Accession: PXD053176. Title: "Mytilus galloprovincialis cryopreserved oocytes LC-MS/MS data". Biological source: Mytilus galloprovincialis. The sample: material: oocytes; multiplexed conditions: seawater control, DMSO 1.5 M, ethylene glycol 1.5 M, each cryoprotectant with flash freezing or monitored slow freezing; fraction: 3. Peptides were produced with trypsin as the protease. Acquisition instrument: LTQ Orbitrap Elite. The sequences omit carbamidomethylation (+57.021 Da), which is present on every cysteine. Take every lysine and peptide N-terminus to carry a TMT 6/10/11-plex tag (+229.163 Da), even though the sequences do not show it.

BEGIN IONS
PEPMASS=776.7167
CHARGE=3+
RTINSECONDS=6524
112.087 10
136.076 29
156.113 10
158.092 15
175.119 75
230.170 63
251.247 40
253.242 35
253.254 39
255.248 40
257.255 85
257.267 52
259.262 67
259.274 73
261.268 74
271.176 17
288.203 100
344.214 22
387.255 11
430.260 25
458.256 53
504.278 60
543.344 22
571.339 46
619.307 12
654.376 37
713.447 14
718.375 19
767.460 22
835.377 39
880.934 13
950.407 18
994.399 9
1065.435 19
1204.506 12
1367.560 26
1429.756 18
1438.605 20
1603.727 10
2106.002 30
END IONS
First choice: NNLM[Oxidation]ILYRDDSEDSEIR
Confidence in the match: firm
PTMs: oxidation on M4; Elemental formula: C94[13C]4H159N26[15N]O36S; Calculated mass: 2327.1266 Da; Bonds covered: 11 of 16; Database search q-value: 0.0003; Source protein: Vitellogenin domain-containing protein (MGAL_10B068583, A0A8B6DJL7); Position in protein: 412-428; Organism: Mytilus galloprovincialis; Measured neutral mass: 2327.128 Da
Assigned peaks: [(288.203, "y2"), (175.119, "y1"), (230.170, "tag ion"), (504.278, "y4"), (458.256, "b2"), (571.339, "b3"), (835.377, "y7"), (654.376, "b4-CH4SO"), (136.076, "Y immonium"), (1367.560, "y11-NH3"), (430.260, "a2"), (767.460, "b5-CH4SO"), (344.214, "b1"), (543.344, "a3"), (1065.435, "y9"), (718.375, "b4"), (950.407, "y8"), (1429.756, "b10-CH4SO"), (271.176, "y2-NH3"), (158.092, "y1-NH3"), (619.307, "y5"), (1204.506, "y10-NH3"), (112.087, "R-NH3 immonium")]